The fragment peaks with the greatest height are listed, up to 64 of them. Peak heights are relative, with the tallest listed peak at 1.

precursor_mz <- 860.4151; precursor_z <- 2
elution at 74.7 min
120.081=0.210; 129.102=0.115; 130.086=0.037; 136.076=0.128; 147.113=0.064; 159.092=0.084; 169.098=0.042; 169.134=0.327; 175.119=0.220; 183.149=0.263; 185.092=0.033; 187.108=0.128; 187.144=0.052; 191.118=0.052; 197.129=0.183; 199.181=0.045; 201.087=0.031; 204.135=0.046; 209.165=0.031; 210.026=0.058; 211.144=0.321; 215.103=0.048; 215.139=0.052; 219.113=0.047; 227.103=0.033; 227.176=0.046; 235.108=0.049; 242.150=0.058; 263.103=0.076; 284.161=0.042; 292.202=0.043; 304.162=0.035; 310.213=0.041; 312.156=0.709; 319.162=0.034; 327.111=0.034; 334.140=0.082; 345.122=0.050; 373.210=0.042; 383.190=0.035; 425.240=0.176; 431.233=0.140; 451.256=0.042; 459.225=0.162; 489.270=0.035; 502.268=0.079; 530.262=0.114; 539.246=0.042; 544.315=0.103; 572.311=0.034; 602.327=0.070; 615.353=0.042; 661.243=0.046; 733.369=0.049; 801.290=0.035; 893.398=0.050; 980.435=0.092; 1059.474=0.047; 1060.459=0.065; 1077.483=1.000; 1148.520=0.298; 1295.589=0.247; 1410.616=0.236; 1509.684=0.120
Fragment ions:
y1 +R: 175.119
y2 +E: 304.162
y5 +GQL: 602.327
y6 +M: 733.369
y7 +C(+57.02): 893.398
y8 +S: 980.435
y9 +P: 1077.483
y9++: 539.246
y10 +A: 1148.520
y11 +F: 1295.589
y12 +D: 1410.616
y13 +V: 1509.684
b2 +LP: 211.144
b3 +V: 310.213
b4 +D: 425.240
b5 +F: 572.311
y9-H2O: 1059.474
y9-NH3: 1060.459
b3-H2O: 292.202
a2: 183.149
a5: 544.315
int(AP): 169.098
int(PV-CO): 169.134
int(PS): 185.092
int(VD-CO): 187.108
int(FA-CO): 191.118
int(PV): 197.129
int(VD): 215.103
int(FA): 219.113
int(DF-CO): 235.108
int(QL): 242.150
int(DF): 263.103
int(PVD): 312.156
int(PSC(+57.02)-H2O): 327.111
int(DFA): 334.140
int(PSC(+57.02)): 345.122
int(PVDF): 459.225
int(PVDFA): 530.262
int(PSC(+57.02)MGQ): 661.243
immonium F: 120.081
Top hit: LPVDFAPSC(+57.02)MGQLER
Est. probability: 99%
PTMs: carbamidomethylation on C9 | Molecular formula: C74H118N20O23S2 | Calculated monoisotopic mass: 1718.8120 Da | Precursor error: +2.1 ppm | Share of listed intensity explained: 82% | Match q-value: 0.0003

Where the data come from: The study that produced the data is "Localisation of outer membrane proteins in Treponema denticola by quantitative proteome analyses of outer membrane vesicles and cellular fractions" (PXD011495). The sample was obtained from Treponema denticola ATCC 35405. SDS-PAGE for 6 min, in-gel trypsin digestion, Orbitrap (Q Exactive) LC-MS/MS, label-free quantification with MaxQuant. Experimental condition: strain: ATCC 35405. Proteins were subjected to digestion with trypsin. How were the spectra acquired? On Q Exactive, using HCD.